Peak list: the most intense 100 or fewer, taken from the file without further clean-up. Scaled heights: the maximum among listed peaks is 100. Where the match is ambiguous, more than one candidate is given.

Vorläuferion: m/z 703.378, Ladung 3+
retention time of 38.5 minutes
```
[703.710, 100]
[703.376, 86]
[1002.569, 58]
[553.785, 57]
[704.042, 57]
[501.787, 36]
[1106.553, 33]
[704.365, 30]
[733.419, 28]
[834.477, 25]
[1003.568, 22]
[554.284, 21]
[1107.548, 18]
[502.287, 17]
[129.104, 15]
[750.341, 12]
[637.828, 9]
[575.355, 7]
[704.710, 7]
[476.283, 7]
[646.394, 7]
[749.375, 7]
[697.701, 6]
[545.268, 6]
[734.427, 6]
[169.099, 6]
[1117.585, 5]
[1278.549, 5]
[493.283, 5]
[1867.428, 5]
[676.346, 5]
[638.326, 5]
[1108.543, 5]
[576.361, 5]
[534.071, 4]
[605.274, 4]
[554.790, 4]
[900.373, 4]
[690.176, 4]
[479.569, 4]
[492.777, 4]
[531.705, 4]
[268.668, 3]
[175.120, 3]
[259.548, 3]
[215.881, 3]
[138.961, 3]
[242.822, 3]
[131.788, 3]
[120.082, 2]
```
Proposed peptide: KGDANTYKLDPATSAVTVTR
Estimated probability: 90%
Formula: C90H150N26O32
Intensity explained: 84%
Backbone bonds with an ion: 9 of 19
Protein match: Kelch repeat and BTB domain-containing protein 4 (KBTBD4, Q9NVX7)
Location: 501-520
Species: Homo sapiens
Neutral mass: 2107.112 Da
Residues whose order the peaks leave open: K1-Y7, K8-L9, P11-A12, T17-T19
Fragment ions:
mz,ion
175.120,y1
476.283,y4
575.355,y5
646.394,y6
733.419,y7
834.477,y8
1002.569,y10
501.787,y10++
1117.585,y11
750.341,b7
1106.553,b10
553.785,b10++
637.828,b12++
492.777,y10-H2O++
169.099,b2-NH3
545.268,b10-NH3++
697.701,precursor-NH3+++
703.376,precursor+++
502.287,y10++ 13C
554.284,b10++ 13C
554.790,b10++ 13C2
576.361,y5 13C
638.326,b12++ 13C
703.710,precursor+++ 13C
704.042,precursor+++ 13C2
734.427,y7 13C
1003.568,y10 13C
1107.548,b10 13C
1108.543,b10 13C2

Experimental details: The sample analysed here came from Homo sapiens. The protein sample was treated with trypsin for digestion. Note that fragmentation was by HCD.